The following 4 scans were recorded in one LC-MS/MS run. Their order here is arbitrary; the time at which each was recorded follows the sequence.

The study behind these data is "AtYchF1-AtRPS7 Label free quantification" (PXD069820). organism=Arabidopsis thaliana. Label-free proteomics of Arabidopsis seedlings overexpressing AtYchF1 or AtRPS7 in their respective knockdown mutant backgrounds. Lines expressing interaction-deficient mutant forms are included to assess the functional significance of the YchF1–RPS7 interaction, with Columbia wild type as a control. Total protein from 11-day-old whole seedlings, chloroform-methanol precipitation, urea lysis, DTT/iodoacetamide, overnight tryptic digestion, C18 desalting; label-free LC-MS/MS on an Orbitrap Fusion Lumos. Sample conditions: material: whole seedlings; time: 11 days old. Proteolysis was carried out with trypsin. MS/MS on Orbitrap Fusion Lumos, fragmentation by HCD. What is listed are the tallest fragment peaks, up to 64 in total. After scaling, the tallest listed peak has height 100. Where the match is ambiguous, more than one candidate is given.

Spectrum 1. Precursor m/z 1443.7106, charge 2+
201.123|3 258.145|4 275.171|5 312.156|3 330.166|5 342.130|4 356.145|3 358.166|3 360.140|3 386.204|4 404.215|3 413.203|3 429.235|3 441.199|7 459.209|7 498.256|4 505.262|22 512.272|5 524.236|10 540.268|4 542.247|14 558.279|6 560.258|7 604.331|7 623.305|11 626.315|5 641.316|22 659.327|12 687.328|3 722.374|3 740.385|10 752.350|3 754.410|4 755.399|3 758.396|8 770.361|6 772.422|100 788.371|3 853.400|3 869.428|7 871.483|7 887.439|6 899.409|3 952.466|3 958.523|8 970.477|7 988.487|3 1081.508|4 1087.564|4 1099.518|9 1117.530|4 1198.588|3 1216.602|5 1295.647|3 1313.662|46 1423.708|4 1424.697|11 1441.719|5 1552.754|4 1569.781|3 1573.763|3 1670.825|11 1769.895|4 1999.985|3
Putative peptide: TVEETVVETEVTQQPEESVPAVTEQK, probability 99%
Ions assigned:
275.171,y2 +QK
404.215,y3 +E
505.262,y4 +T
604.331,y5 +V
772.422,y7 +PA
871.483,y8 +V
958.523,y9 +S
1087.564,y10 +E
1313.662,y12 +PE
1441.719,y13 +Q
1569.781,y14 +Q
1769.895,y16 +VT
1999.985,y18 +TE
201.123,b2 +TV
330.166,b3 +E
459.209,b4 +E
560.258,b5 +T
659.327,b6 +V
758.396,b7 +V
887.439,b8 +E
988.487,b9 +T
1117.530,b10 +E
1216.602,b11 +V
1573.763,b14 +TQQ
1670.825,b15 +P
258.145,y2-NH3
386.204,y3-H2O
754.410,y7-H2O
755.399,y7-NH3
1295.647,y12-H2O
1423.708,y13-H2O
1424.697,y13-NH3
1552.754,y14-NH3
312.156,b3-H2O
441.199,b4-H2O
542.247,b5-H2O
641.316,b6-H2O
740.385,b7-H2O
869.428,b8-H2O
970.477,b9-H2O
1099.518,b10-H2O
1198.588,b11-H2O
342.130,int(EET-H2O)
356.145,int(PEE)
360.140,int(EET)
413.203,int(ESVP)
429.235,int(ETVV)
498.256,int(PAVTE)
626.315,int(PAVTEQ)
Recorded at 44.4 min

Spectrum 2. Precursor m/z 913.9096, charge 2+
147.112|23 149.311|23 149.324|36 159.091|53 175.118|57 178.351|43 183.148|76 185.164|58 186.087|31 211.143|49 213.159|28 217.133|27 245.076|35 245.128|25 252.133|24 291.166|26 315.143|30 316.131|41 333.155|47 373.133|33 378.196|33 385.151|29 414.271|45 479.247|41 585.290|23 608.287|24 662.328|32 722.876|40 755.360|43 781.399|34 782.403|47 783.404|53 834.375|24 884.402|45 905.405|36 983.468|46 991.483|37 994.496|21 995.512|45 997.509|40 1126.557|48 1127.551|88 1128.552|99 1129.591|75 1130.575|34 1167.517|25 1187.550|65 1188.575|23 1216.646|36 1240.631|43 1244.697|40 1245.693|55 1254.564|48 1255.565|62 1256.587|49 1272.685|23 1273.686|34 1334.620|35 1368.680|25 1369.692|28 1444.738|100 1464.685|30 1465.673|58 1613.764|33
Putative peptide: QGFC(cam)FGFVEFETSSGK, probability 99%
Ions assigned:
147.112,y1 +K
291.166,y3 +SG
378.196,y4 +S
479.247,y5 +T
608.287,y6 +E
755.360,y7 +F
884.402,y8 +E
983.468,y9 +V
1187.550,y11 +GF
1334.620,y12 +F
186.087,b2 +QG
333.155,b3 +F
315.143,b3-H2O
316.131,b3-NH3
905.405,precursor-NH3²⁺
Recorded at 58.0 min

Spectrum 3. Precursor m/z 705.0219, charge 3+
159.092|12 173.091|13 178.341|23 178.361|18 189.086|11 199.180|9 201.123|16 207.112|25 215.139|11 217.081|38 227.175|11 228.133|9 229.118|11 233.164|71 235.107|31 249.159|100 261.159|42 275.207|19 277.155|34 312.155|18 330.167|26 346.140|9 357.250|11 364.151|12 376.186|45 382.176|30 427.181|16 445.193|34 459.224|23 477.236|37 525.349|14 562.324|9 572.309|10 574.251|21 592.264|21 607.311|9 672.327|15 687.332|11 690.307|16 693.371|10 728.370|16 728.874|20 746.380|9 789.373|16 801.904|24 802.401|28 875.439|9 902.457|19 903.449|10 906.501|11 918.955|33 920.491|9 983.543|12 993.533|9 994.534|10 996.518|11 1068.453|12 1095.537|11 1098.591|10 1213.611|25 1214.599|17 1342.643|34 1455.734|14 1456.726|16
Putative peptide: YLSFFLEDDSELEHIKK, probability 99%
Ions assigned:
275.207,y2 +KK
525.349,y4 +HI
983.543,y8
1098.591,y9 +D
1213.611,y10 +D
607.311,y10²⁺
1342.643,y11 +E
1455.734,y12 +L
728.370,y12²⁺
801.904,y13²⁺ +F
875.439,y14²⁺ +F
918.955,y15²⁺ +S
277.155,b2 +YL
249.159,a2
312.155,int(SEL-H2O)
330.167,int(SEL)
382.176,int(SFF)
445.193,int(DSEL)
728.874,y12²⁺ 13C
802.401,y13²⁺ 13C
1456.726,y12 13C
Recorded at 49.7 min

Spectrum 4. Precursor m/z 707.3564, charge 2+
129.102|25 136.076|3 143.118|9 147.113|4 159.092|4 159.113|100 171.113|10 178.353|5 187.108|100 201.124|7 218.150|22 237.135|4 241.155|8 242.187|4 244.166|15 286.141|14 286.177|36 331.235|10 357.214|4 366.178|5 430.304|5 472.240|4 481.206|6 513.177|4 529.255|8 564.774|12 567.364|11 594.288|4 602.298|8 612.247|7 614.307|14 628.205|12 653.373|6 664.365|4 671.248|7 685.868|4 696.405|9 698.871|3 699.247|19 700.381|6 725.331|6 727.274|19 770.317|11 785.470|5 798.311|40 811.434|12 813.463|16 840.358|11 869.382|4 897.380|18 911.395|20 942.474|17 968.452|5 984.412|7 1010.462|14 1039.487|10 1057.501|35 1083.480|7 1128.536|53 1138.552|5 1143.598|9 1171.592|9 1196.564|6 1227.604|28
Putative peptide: SVVADMDEHVLKA, probability 99%
Ions assigned:
218.150,y2 +KA
331.235,y3 +L
430.304,y4 +V
567.364,y5 +H
696.405,y6 +E
811.434,y7 +D
942.474,y8 +M
1057.501,y9 +D
529.255,y9²⁺
1128.536,y10 +A
564.774,y10²⁺
1227.604,y11 +V
614.307,y11²⁺
187.108,b2 +SV
286.177,b3 +V
357.214,b4 +A
472.240,b5 +D
984.412,b9
1083.480,b10 +V
1196.564,b11 +L
201.124,y2-NH3
1039.487,y9-H2O
159.113,a2
143.118,int(VA-CO)
171.113,int(VA)
237.135,int(HV)
242.187,int(LK)
286.141,int(VAD)
366.178,int(EHV)
481.206,int(DEHV)
513.177,int(MDEH)
Recorded at 31.3 min